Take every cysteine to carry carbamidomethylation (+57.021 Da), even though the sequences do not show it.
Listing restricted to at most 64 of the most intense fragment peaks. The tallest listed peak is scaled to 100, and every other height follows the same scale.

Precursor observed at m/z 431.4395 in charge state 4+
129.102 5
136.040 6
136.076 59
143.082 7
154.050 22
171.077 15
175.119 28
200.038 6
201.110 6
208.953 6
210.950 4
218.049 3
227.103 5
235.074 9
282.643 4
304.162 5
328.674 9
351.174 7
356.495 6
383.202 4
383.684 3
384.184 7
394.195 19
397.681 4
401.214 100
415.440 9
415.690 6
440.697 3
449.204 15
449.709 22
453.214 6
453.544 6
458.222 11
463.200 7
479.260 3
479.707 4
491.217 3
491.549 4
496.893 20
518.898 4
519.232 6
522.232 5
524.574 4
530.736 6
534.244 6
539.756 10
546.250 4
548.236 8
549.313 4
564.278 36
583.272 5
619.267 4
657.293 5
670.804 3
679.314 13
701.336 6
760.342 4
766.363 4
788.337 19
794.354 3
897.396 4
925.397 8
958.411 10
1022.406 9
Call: SM[Oxidation]MGEREGQHYPER (95%); SMM[Oxidation]GEREGQHYPER (5%)
Matched intensity: 57%
Taxon: Homo sapiens
Peak identities for the first candidate:
129.102 5 ?
136.040 6 ?
136.076 59 immonium Y
143.082 7 ?
154.050 22 ?
171.077 15 b2-CH4SO
175.119 28 y1
200.038 6 ?
201.110 6 y3(2+)
208.953 6 ?
210.950 4 ?
218.049 3 ?
227.103 5 int PE
235.074 9 b2
282.643 4 y4(2+)
304.162 5 y2
328.674 9 ?
351.174 7 y5(2+)
356.495 6 ?
383.202 4 y3-H2O
383.684 3 ?
384.184 7 y3-NH3
394.195 19 ?
397.681 4 ?
401.214 100 y3
415.440 9 precursor-CH4SO(4+)
415.690 6 precursor-CH4SO(4+) iso1
440.697 3 ?
449.204 15 ?
449.709 22 ?
453.214 6 y11(3+)
453.544 6 y11(3+) iso1
458.222 11 ?
463.200 7 ?
479.260 3 ?
479.707 4 ?
491.217 3 ?
491.549 4 ?
496.893 20 y12(3+)
518.898 4 ?
519.232 6 ?
522.232 5 ?
524.574 4 ?
530.736 6 ?
534.244 6 ?
539.756 10 ?
546.250 4 ?
548.236 8 ?
549.313 4 ?
564.278 36 y4
583.272 5 ?
619.267 4 ?
657.293 5 ?
670.804 3 y11-NH3(2+)
679.314 13 y11(2+)
701.336 6 y5
760.342 4 ?
766.363 4 ?
788.337 19 ?
794.354 3 ?
897.396 4 ?
925.397 8 ?
958.411 10 b9-CH4SO
1022.406 9 b9

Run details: Species: Homo sapiens. Conditions of this sample: strain: U2OS; treatment: hydroxyurea; time: 24 h; extract: His10-SUMO-2 conjugate purification (denaturing). The peptides come from proteins digested with trypsin. Precursors were fragmented using HCD.